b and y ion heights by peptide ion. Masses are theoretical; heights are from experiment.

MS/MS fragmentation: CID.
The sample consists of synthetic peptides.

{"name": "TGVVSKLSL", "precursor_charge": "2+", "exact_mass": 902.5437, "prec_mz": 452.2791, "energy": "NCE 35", "mz_array": [132.102, 159.076, 219.134, 230.660, 258.145, 332.218, 357.213, 373.245, 386.732, 444.245, 460.313, 547.345, 572.340, 646.413, 685.424, 745.482, 772.456, 802.503], "intensity_array": [0.020, 0.090, 0.080, 0.030, 0.460, 0.020, 0.220, 0.180, 0.050, 0.090, 0.090, 0.580, 0.040, 1.000, 0.130, 0.130, 0.140, 0.020], "ion": ["y1", "b2", "y2", "y4++", "b3", "y3", "b4", "y7++", "b8++", "b5", "y4", "y5", "b6", "y6", "b7", "y7", "b8", "y8"]}

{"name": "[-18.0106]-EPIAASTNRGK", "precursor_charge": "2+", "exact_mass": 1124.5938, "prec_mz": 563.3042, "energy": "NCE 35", "mz_array": [204.134, 209.092, 322.176, 331.683, 360.235, 367.201, 393.213, 402.720, 459.262, 464.250, 474.278, 490.251, 507.788, 551.282, 575.326, 662.358, 733.395, 804.432, 917.516, 922.474, 979.496], "intensity_array": [0.030, 0.020, 0.160, 0.050, 0.060, 0.080, 0.780, 0.340, 0.240, 0.250, 0.180, 0.020, 0.030, 0.060, 0.280, 1.000, 0.570, 0.230, 0.030, 0.090, 0.080], "ion": ["y2", "b2", "b3", "y6++", "y3", "y7++", "b4", "y8++", "y9++", "b5", "y4", "b10++", "y10++", "b6", "y5", "y6", "y7", "y8", "y9", "b9", "b10"]}

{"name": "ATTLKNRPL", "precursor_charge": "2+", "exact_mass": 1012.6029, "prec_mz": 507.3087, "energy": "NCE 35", "mz_array": [173.092, 229.155, 274.140, 314.200, 370.742, 385.256, 387.224, 393.235, 421.266, 441.761, 471.790, 499.299, 627.394, 629.362, 740.478, 785.463, 841.525], "intensity_array": [0.033, 0.197, 0.049, 0.131, 0.197, 0.148, 0.049, 0.131, 0.967, 0.098, 0.328, 1.000, 0.983, 0.049, 0.377, 0.197, 0.180], "ion": ["b2", "y2", "b3", "y5++", "y6++", "y3", "b4", "b7++", "y7++", "b8++", "y8++", "y4", "y5", "b6", "y6", "b7", "y7"]}

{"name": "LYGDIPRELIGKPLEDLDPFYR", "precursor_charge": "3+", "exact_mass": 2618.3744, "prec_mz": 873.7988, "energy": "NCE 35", "mz_array": [277.155, 449.203, 529.287, 562.287, 582.303, 584.288, 585.830, 632.814, 678.388, 696.862, 697.330, 725.372, 726.914, 781.914, 783.456, 810.414, 815.441, 838.456, 847.977, 905.491, 925.441, 944.484, 962.033, 1019.546, 1029.555, 1054.484, 1057.568, 1068.073, 1086.097, 1141.607, 1143.610, 1167.568, 1170.652, 1172.121, 1223.139, 1227.673, 1253.652, 1264.621, 1355.768], "intensity_array": [0.010, 0.030, 0.010, 0.030, 0.820, 0.060, 0.010, 0.090, 0.030, 0.020, 0.070, 0.090, 0.050, 0.070, 0.040, 0.110, 0.020, 0.070, 0.060, 0.110, 0.090, 0.030, 0.050, 1.000, 0.090, 0.110, 0.080, 0.010, 0.030, 0.020, 0.020, 0.040, 0.230, 0.200, 0.020, 0.070, 0.020, 0.400, 0.160], "ion": ["b2", "b4", "b9++", "b5", "y4", "y9++", "b10++", "y10++", "b12++", "y11++", "y5", "y12++", "b13++", "y13++", "b14++", "y6", "b7", "y14++", "b15++", "b16++", "y7", "b8", "b17++", "b18++", "y17++", "y8", "b9", "b19++", "y18++", "b20++", "y19++", "y9", "b10", "y20++", "b21++", "b11", "y21++", "y10", "b12"]}

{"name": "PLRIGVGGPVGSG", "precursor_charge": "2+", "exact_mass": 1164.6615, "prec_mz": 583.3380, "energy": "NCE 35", "mz_array": [211.144, 220.093, 319.161, 367.245, 375.735, 416.214, 424.261, 473.235, 473.795, 478.270, 480.329, 502.306, 530.257, 534.812, 537.351, 545.822, 629.325, 636.419, 686.347, 693.441, 750.462, 799.431, 847.515, 946.583, 955.532, 1003.605, 1068.616], "intensity_array": [0.055, 0.068, 0.027, 0.356, 0.055, 0.247, 0.288, 0.151, 1.000, 0.027, 0.329, 0.411, 0.260, 0.096, 0.288, 0.644, 0.096, 0.794, 0.151, 0.356, 0.630, 0.233, 0.110, 0.438, 0.274, 0.096, 0.041], "ion": ["b2", "y3", "y4", "b3", "b8++", "y5", "b9++", "y6", "b10++", "y11++", "b4", "b11++", "y7", "y12++", "b5", "b12++", "y8", "b6", "y9", "b7", "b8", "y10", "b9", "b10", "y11", "b11", "y12"]}

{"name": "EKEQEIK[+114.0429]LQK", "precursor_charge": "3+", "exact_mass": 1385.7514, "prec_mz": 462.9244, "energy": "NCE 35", "mz_array": [129.576, 147.113, 194.631, 258.145, 275.171, 315.700, 322.648, 372.242, 379.190, 387.187, 388.255, 436.764, 500.793, 515.246, 556.801, 565.314, 620.830, 629.362, 630.393, 644.289, 743.477, 757.373, 999.511], "intensity_array": [0.020, 0.300, 0.020, 0.240, 0.240, 0.380, 0.030, 0.540, 0.040, 0.030, 0.770, 0.180, 0.150, 0.020, 0.340, 0.170, 0.370, 0.090, 1.000, 0.150, 0.120, 0.110, 0.010], "ion": ["b2++", "y1", "y3++", "b2", "y2", "y4++", "b5++", "y5++", "b6++", "b3", "y3", "y6++", "y7++", "b4", "b8++", "y8++", "b9++", "y9++", "y4", "b5", "y5", "b6", "b7"]}

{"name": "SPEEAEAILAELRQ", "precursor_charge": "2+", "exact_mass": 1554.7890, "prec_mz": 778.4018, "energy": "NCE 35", "mz_array": [303.178, 314.135, 416.262, 443.177, 457.277, 514.214, 521.798, 545.304, 557.317, 616.341, 643.257, 686.359, 714.294, 729.425, 734.886, 827.378, 842.509, 913.547, 940.462, 1011.499, 1042.589, 1113.626, 1140.542, 1242.669, 1253.626, 1409.727], "intensity_array": [0.250, 0.060, 0.380, 0.110, 0.020, 0.130, 0.020, 1.000, 0.040, 0.970, 0.220, 0.030, 0.350, 0.880, 0.060, 0.490, 0.350, 0.300, 0.420, 0.230, 0.170, 0.110, 0.140, 0.040, 0.050, 0.100], "ion": ["y2", "b3", "y3", "b4", "y8++", "b5", "y9++", "y4", "y10++", "y5", "b6", "y12++", "b7", "y6", "y13++", "b8", "y7", "y8", "b9", "b10", "y9", "y10", "b11", "y11", "b12", "b13"]}

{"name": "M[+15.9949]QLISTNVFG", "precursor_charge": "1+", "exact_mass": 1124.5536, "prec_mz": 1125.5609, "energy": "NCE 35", "mz_array": [389.185, 502.269, 589.301, 624.299, 690.349, 737.383, 804.392, 850.467, 903.460, 978.525, 1050.529], "intensity_array": [0.070, 0.210, 0.030, 0.050, 0.040, 0.080, 0.130, 0.110, 1.000, 0.020, 0.700], "ion": ["b3", "b4", "b5", "y6", "b6", "y7", "b7", "y8", "b8", "y9", "b9"]}

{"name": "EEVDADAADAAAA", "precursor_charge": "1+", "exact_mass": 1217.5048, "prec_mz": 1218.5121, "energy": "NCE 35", "mz_array": [544.225, 659.252, 675.294, 730.289, 801.326, 916.353, 987.390, 1058.427, 1129.464], "intensity_array": [0.020, 0.020, 0.010, 0.140, 0.140, 0.120, 0.450, 0.990, 1.000], "ion": ["b5", "b6", "y8", "b7", "b8", "b9", "b10", "b11", "b12"]}

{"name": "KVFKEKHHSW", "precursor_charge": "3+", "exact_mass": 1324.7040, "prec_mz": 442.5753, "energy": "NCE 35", "mz_array": [188.123, 205.097, 283.627, 292.129, 347.675, 380.739, 412.196, 429.188, 476.243, 503.334, 517.798, 549.778, 561.314, 566.247, 599.312, 632.377], "intensity_array": [0.250, 0.250, 0.036, 0.393, 0.179, 0.214, 0.071, 0.143, 0.036, 0.071, 0.607, 0.821, 0.929, 0.143, 1.000, 0.071], "ion": ["b3++", "y1", "y4++", "y2", "y5++", "b6++", "y6++", "y3", "y7++", "b4", "b8++", "y8++", "b9++", "y4", "y9++", "b5"]}

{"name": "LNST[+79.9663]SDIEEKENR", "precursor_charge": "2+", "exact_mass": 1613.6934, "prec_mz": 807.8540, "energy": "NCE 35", "mz_array": [228.134, 289.162, 315.166, 402.696, 418.204, 459.238, 496.180, 516.751, 546.299, 560.267, 583.212, 599.255, 650.774, 663.777, 675.342, 694.290, 698.239, 720.798, 751.312, 811.323, 917.469, 940.366, 1032.496, 1069.409, 1119.528, 1197.504, 1300.542, 1326.546, 1387.574, 1440.589], "intensity_array": [0.040, 0.410, 0.060, 0.030, 0.330, 0.040, 0.040, 0.060, 0.760, 0.150, 0.130, 0.020, 0.060, 0.010, 0.850, 0.440, 0.300, 0.040, 0.130, 0.020, 0.790, 0.060, 0.440, 0.080, 1.000, 0.070, 0.020, 0.110, 0.040, 0.050], "ion": ["b2", "y2", "b3", "y6++", "y3", "y7++", "b4", "y8++", "y4", "y9++", "b5", "b10++", "y10++", "b11++", "y5", "y11++", "b6", "b12++", "y12++", "b7", "y7", "b8", "y8", "b9", "y9", "b10", "y10", "b11", "y11", "b12"]}

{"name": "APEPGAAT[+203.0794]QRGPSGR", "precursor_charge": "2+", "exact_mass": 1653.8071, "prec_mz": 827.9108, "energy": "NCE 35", "mz_array": [416.225, 473.247, 566.789, 630.818, 679.345, 743.866, 792.392, 1182.575, 1239.596, 1480.703], "intensity_array": [0.010, 0.070, 0.010, 0.010, 1.000, 0.100, 0.020, 0.030, 0.010, 0.010], "ion": ["y4", "y5", "y9++", "y11++", "y12++", "y13++", "y14++", "b10", "b11", "b14"]}

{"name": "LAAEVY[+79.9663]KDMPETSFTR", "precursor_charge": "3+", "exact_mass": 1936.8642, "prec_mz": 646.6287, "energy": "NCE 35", "mz_array": [185.128, 256.166, 276.167, 385.208, 419.209, 423.235, 428.204, 484.277, 485.718, 510.267, 542.242, 551.238, 599.764, 606.290, 611.315, 664.286, 714.809, 727.306, 727.805, 740.357, 758.326, 777.339, 837.410, 841.860, 855.401, 877.379, 882.384, 912.897, 968.451, 970.428, 1083.478, 1101.469], "intensity_array": [0.020, 0.040, 0.060, 0.060, 0.580, 0.050, 0.020, 0.080, 0.160, 0.090, 0.030, 0.140, 0.040, 0.060, 0.240, 0.050, 0.030, 0.040, 0.340, 0.090, 0.020, 0.390, 0.390, 0.250, 0.020, 1.000, 0.030, 0.140, 0.020, 0.110, 0.020, 0.330], "ion": ["b2", "b3", "y2", "b4", "y7++", "y3", "b7++", "b5", "b8++", "y4", "y9++", "b9++", "b10++", "y10++", "y5", "b11++", "b12++", "b6", "y11++", "y6", "b13++", "y12++", "y7", "y13++", "b7", "y14++", "b15++", "y15++", "y8", "b8", "y9", "b9"]}